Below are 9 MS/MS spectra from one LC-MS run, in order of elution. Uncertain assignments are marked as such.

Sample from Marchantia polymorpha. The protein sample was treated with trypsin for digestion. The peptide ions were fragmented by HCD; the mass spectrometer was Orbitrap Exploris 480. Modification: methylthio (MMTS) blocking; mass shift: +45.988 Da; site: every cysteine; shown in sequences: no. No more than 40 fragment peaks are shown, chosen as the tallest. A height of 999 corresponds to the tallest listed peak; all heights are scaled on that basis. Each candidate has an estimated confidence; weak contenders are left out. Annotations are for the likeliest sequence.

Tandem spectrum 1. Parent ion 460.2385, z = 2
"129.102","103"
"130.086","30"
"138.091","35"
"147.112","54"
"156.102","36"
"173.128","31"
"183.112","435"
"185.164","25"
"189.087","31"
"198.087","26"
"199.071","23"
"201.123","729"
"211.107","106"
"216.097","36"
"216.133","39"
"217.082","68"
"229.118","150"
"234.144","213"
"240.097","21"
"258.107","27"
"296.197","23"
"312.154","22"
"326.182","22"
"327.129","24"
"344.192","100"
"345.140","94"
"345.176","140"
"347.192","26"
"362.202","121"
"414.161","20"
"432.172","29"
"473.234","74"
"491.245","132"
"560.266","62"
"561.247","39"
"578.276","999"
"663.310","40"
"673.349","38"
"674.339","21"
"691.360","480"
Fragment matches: 147.112 y1, 234.144 y2, 362.202 y3, 491.245 y4, 578.276 y5, 691.360 y6, 229.118 b2, 129.102 y1-H2O, 130.086 y1-NH3, 216.133 y2-H2O, 344.192 y3-H2O, 345.176 y3-NH3, 473.234 y4-H2O, 560.266 y5-H2O, 561.247 y5-NH3, 673.349 y6-H2O, 674.339 y6-NH3, 211.107 b2-H2O, 201.123 a2, 189.087 int SE-CO, 198.087 int QS-H2O, 199.071 int SE-H2O, 216.097 int QS, 217.082 int SE, 240.097 int EQ-H2O, 258.107 int EQ, 327.129 int SEQ-H2O, 345.140 int SEQ, 432.172 int SEQS
Best match: EVISEQSK, almost certain, 99%
Matched intensity: 85%
Bonds covered: 6 of 7
Taxon: Marchantia polymorpha
Precursor neutral mass: 918.462 Da

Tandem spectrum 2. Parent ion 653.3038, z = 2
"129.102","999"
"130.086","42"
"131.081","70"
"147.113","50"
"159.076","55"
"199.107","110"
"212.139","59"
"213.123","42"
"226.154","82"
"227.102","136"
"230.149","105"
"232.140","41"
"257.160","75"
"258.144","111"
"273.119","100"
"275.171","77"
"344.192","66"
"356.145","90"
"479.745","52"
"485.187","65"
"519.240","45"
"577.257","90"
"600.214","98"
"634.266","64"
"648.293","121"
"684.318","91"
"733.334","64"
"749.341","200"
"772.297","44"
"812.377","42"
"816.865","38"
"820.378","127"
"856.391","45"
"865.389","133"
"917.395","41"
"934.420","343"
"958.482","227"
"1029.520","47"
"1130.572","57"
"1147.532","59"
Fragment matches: 232.140 y2, 577.257 y5, 648.293 y6, 749.341 y7, 820.378 y8, 934.420 y9, 1147.532 y12, 159.076 b2, 273.119 b4, 917.395 y9-NH3, 131.081 a2
Best match: SAGGVNATASEEGR, almost certain, 99%
Matched intensity: 28%
Bonds covered: 8 of 13
Precursor neutral mass: 1304.593 Da
Apparently also in the isolation window: TKPEEEDTAPKVDEDQK/3 at m/z 653.64, with 147.113 y1, 230.149 b2, 275.171 y2, 519.240 y4, 634.266 y5, 733.334 y6, 958.482 y8, 1029.520 y9, 1130.572 y10

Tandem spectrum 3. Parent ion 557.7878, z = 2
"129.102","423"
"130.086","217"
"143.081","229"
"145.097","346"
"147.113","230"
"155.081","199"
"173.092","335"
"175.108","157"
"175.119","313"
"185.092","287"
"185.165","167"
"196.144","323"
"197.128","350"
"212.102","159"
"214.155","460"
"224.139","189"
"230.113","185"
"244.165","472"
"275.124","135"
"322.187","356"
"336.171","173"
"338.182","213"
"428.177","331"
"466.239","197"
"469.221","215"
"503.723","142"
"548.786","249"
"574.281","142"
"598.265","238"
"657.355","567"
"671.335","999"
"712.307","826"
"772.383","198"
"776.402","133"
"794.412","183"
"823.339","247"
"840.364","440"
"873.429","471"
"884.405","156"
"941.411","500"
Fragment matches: 147.113 y1, 244.165 y2, 574.281 y5, 671.335 y6, 336.171 y6²⁺, 772.383 y7, 873.429 y8, 129.102 y1-H2O, 130.086 y1-NH3, 224.139 b2-H2O, 214.155 a2, 548.786 precursor-H2O²⁺, 428.177 int PSNE
Best match: QLTTPSNEPK, almost certain, 99%
Matched intensity: 37%
Bonds covered: 6 of 9
Precursor neutral mass: 1113.561 Da

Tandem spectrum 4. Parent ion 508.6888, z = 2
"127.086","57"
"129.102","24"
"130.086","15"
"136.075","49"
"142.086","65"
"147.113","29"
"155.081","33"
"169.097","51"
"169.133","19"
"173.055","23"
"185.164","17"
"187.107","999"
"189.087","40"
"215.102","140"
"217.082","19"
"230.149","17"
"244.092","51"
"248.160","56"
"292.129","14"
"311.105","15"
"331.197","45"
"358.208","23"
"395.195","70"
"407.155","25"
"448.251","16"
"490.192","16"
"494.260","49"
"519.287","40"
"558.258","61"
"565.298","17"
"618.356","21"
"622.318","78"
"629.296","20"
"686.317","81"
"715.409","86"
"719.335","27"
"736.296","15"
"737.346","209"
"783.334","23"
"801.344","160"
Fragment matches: 147.113 y1, 217.082 b2, 129.102 y1-H2O, 130.086 y1-NH3, 736.296 y6-CH4SO, 189.087 a2
Best match: SEEM(ox)DMMK, about even, 40%; SEEMDM(ox)MK, less likely, 25%; SEEMDMM(ox)K, less likely, 25%
The doubt is over which residue is modified.
Precursor neutral mass: 1015.363 Da
Apparently also in the isolation window: DVDGAYM(ox)TK/2 at m/z 508.22, with 215.102 b2, 248.160 y2, 395.195 y3, 558.258 y4, 629.296 y5, 686.317 y6, 801.344 y7

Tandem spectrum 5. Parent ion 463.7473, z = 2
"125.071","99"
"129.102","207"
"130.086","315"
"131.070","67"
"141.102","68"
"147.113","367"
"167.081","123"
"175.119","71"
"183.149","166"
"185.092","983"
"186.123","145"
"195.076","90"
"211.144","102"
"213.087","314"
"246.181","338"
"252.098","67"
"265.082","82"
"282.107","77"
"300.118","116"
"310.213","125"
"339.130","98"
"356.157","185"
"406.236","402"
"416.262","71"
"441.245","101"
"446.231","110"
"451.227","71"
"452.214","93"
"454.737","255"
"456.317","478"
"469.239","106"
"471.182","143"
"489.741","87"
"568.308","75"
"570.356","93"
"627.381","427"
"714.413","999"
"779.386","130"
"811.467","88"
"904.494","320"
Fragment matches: 147.113 y1, 246.181 y2, 456.317 y4, 570.356 y5, 627.381 y6, 714.413 y7, 811.467 y8, 406.236 y8²⁺, 213.087 b2, 300.118 b3, 471.182 b5, 129.102 y1-H2O, 130.086 y1-NH3, 195.076 b2-H2O, 282.107 b3-H2O, 339.130 b4-H2O, 185.092 a2, 183.149 int PI-CO, 211.144 int PI, 310.213 int PIV, 356.157 int PSGN
Best match: DPSGNPIVK, highly likely, 90%
Matched intensity: 74%
Bonds covered: 7 of 8
Taxon: Marchantia polymorpha
Precursor neutral mass: 925.480 Da

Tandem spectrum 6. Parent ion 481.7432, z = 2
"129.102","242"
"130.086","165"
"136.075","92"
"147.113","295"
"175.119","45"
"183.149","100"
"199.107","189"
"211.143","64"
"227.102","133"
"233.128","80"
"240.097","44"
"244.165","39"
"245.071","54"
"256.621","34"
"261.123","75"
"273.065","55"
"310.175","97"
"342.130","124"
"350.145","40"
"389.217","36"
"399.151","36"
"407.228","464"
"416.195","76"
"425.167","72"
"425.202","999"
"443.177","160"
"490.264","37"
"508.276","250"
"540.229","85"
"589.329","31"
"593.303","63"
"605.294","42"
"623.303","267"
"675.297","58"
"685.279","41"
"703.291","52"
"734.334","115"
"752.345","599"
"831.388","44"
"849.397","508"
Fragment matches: 147.113 y1, 310.175 y2, 407.228 y3, 508.276 y4, 623.303 y5, 752.345 y6, 849.397 y7, 425.202 y7²⁺, 211.143 b2, 129.102 y1-H2O, 130.086 y1-NH3, 389.217 y3-H2O, 490.264 y4-H2O, 605.294 y5-H2O, 734.334 y6-H2O, 831.388 y7-H2O, 416.195 y7-H2O²⁺, 183.149 a2, 199.107 int TP, 227.102 int PE, 233.128 int PY-CO, 261.123 int PY, 342.130 int PED, 443.177 int PEDT, 540.229 int PEDTP, 703.291 int PEDTPY, 136.075 imm(Y)
Best match: LPEDTPYK, almost certain, 99%
Matched intensity: 90%
Bonds covered: 7 of 7
Taxon: Marchantia polymorpha
Precursor neutral mass: 961.472 Da

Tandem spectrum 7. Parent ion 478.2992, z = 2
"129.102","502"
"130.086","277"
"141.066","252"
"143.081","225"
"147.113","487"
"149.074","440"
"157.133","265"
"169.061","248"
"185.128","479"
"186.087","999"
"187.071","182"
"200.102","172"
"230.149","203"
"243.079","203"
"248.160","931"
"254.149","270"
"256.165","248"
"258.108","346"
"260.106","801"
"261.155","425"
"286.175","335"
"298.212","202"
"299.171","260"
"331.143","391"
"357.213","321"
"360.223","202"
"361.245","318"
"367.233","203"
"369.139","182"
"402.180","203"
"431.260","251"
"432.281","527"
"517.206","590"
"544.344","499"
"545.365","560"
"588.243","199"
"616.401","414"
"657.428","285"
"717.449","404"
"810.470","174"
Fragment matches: 147.113 y1, 261.155 y2, 360.223 y3, 431.260 y4, 544.344 y5, 657.428 y6, 186.087 b2, 299.171 b3, 129.102 y1-H2O, 130.086 y1-NH3, 169.061 b2-NH3, 298.212 int LLA
Best match: ANLLLAVNK, almost certain, 99%
Matched intensity: 32%
Bonds covered: 7 of 8
Precursor neutral mass: 954.584 Da
Apparently also in the isolation window: MQAADAQTALAITK/3 at m/z 478.25, with 248.160 y2, 260.106 b2, 331.143 b3, 361.245 y3, 402.180 b4, 432.281 y4, 517.206 b5, 545.365 y5, 588.243 b6, 616.401 y6, 717.449 y7

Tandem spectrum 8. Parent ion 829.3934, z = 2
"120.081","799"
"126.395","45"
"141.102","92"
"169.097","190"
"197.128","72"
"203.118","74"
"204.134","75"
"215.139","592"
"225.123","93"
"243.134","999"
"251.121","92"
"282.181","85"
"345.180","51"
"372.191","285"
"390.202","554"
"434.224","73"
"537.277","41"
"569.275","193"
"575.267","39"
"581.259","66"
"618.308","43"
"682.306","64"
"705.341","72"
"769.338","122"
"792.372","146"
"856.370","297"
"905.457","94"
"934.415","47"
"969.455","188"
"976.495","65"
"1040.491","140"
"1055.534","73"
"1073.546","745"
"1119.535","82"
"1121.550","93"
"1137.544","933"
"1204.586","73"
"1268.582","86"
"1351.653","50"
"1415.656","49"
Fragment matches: 204.134 y2, 434.224 y4, 581.259 y5, 682.306 y6, 769.338 y7, 856.370 y8, 969.455 y9, 1040.491 y10, 1137.544 y11, 569.275 y11²⁺, 1268.582 y12, 1415.656 y13, 243.134 b2, 390.202 b3, 618.308 y6-CH4SO, 705.341 y7-CH4SO, 792.372 y8-CH4SO, 905.457 y9-CH4SO, 976.495 y10-CH4SO, 1073.546 y11-CH4SO, 1119.535 y11-H2O, 537.277 y11-CH4SO²⁺, 1204.586 y12-CH4SO, 1351.653 y13-CH4SO, 225.123 b2-H2O, 372.191 b3-H2O, 215.139 a2, 141.102 int PA-CO, 169.097 int PA, 282.181 int PAL, 120.081 imm(F)
Best match: EIFMPALSSTM(ox)TEGK, almost certain, 99%
Matched intensity: 93%
Bonds covered: 11 of 14
Precursor neutral mass: 1656.772 Da

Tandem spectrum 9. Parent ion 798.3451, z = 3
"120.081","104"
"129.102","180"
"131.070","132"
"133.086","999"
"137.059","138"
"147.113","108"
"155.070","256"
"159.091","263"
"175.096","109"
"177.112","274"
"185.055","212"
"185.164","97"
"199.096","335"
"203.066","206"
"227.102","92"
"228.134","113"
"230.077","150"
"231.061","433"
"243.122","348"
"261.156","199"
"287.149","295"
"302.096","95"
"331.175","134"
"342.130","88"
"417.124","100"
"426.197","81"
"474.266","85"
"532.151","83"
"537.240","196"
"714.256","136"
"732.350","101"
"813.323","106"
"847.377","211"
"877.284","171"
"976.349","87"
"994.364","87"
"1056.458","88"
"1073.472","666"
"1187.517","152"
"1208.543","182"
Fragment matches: 147.113 y1, 261.156 y2, 474.266 y4, 732.350 y6, 847.377 y7, 1073.472 y9, 537.240 y9²⁺, 1187.517 y10, 231.061 b2, 302.096 b3, 417.124 b4, 532.151 b5, 994.364 b9, 129.102 y1-H2O, 877.284 b8-H2O, 976.349 b9-H2O, 203.066 a2, 227.102 int PE, 228.134 int LN, 342.130 int PED, 714.256 int PEDEEN, 120.081 imm(F)
Best match: DDADDDFTVVLNPEDEENVNK, almost certain, 99%
Matched intensity: 47%
Bonds covered: 12 of 20
Taxon: Marchantia polymorpha
Precursor neutral mass: 2392.013 Da